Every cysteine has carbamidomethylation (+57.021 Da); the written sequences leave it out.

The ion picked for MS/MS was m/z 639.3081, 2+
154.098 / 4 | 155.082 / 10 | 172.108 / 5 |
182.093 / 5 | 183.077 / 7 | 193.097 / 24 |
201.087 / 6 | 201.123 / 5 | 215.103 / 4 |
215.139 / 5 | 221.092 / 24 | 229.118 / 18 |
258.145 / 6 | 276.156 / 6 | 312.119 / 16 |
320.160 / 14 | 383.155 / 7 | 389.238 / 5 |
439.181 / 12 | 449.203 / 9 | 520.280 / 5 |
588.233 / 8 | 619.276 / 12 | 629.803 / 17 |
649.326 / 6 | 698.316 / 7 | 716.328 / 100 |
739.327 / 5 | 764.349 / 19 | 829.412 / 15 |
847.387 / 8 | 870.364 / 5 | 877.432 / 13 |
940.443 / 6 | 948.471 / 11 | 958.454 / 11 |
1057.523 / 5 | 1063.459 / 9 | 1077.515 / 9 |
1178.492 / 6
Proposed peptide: GYVELPPEDMK (0.99)
Molecular formula: C57H88N12O19S
Intensity explained: 56%
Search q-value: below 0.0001
From protein: Ferredoxin oxidoreductase alpha subunit (forA2, O67229)
Species: Aquifex aeolicus
Precursor neutral mass: 1276.602 Da
Residues whose order the peaks leave open: G1-Y2, P7-K11
Assigned peaks:
a2	193.097
int VE-28	201.123
b2	221.092
int VE	229.118
b3	320.160
int PPED	439.181
b4	449.203
y5	619.276
y6-18	698.316
y6	716.328
y7	829.412
y8-18	940.443
y8	958.454
y9	1057.523

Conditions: The sample was obtained from Aquifex aeolicus. Experimental condition: strain: VF5; material: cells; medium: SME mineral medium with thiosulfate under H2/CO2; time: late exponential phase; extract: total protein extract (5% SDS), S-Trap digestion. Enzymatic digestion was performed using trypsin. For these measurements the instrument was Q Exactive and fragmentation was done by HCD.